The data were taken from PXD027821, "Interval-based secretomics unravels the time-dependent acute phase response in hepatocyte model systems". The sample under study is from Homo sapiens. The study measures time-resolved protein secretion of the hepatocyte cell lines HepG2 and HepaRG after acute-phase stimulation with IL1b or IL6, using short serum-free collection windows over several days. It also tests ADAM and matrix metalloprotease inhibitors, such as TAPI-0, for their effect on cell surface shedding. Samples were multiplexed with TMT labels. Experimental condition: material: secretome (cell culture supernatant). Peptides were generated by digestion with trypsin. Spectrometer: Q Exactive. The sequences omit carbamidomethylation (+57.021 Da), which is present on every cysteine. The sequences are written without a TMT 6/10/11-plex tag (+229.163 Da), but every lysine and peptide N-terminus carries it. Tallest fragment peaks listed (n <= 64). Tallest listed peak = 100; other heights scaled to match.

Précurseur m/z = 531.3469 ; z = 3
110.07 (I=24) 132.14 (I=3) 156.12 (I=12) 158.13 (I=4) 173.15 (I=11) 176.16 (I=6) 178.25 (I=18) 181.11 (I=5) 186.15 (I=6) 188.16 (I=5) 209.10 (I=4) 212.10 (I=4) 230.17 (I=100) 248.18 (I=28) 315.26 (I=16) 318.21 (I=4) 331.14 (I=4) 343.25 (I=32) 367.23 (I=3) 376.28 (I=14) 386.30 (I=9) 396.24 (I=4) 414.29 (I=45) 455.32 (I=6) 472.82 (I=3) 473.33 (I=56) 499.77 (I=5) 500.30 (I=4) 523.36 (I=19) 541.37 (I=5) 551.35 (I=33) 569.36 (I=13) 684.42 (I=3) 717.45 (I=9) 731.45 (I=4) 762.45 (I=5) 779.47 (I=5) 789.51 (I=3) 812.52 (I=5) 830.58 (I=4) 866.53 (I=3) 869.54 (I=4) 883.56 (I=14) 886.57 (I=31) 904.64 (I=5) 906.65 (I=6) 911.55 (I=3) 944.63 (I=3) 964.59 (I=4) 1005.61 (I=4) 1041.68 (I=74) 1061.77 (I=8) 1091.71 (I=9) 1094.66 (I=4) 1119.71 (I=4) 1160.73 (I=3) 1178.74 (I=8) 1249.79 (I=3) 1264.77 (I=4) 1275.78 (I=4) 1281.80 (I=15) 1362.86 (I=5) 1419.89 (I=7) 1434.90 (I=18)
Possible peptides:
1. LAHPNKPK	99%
Molecular formula: C65[13C]12H129N16[15N]3O16; Matched intensity: 63%; Backbone bonds with an ion: 7 of 7; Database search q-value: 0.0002; Protein match: Jupiter microtubule associated homolog 2 (JPT2, Q9H910); Location: 105-112; Order not shown by the fragments: none
Identified fragments:
110.07 (I=24) [immonium H] 132.14 (I=3) [?] 156.12 (I=12) [?] 158.13 (I=4) [?] 173.15 (I=11) [?] 176.16 (I=6) [?] 178.25 (I=18) [?] 181.11 (I=5) [int AH-CO] 186.15 (I=6) [?] 188.16 (I=5) [?] 209.10 (I=4) [int AH] 212.10 (I=4) [int PN] 230.17 (I=100) [cleaved tag] 248.18 (I=28) [?] 315.26 (I=16) [a1] 318.21 (I=4) [?] 331.14 (I=4) [?] 343.25 (I=32) [b1] 367.23 (I=3) [?] 376.28 (I=14) [y1] 386.30 (I=9) [a2] 396.24 (I=4) [?] 414.29 (I=45) [b2] 455.32 (I=6) [y2-H2O] 472.82 (I=3) [y4²⁺] 473.33 (I=56) [y2] 499.77 (I=5) [?] 500.30 (I=4) [?] 523.36 (I=19) [a3] 541.37 (I=5) [?] 551.35 (I=33) [b3] 569.36 (I=13) [int PNK] 684.42 (I=3) [?] 717.45 (I=9) [?] 731.45 (I=4) [?] 762.45 (I=5) [b5] 779.47 (I=5) [?] 789.51 (I=3) [?] 812.52 (I=5) [?] 830.58 (I=4) [y3] 866.53 (I=3) [?] 869.54 (I=4) [?] 883.56 (I=14) [?] 886.57 (I=31) [?] 904.64 (I=5) [?] 906.65 (I=6) [?] 911.55 (I=3) [?] 944.63 (I=3) [y4] 964.59 (I=4) [?] 1005.61 (I=4) [?] 1041.68 (I=74) [y5] 1061.77 (I=8) [?] 1091.71 (I=9) [a6] 1094.66 (I=4) [?] 1119.71 (I=4) [b6] 1160.73 (I=3) [?] 1178.74 (I=8) [y6] 1249.79 (I=3) [y7] 1264.77 (I=4) [?] 1275.78 (I=4) [?] 1281.80 (I=15) [?] 1362.86 (I=5) [?] 1419.89 (I=7) [?] 1434.90 (I=18) [?]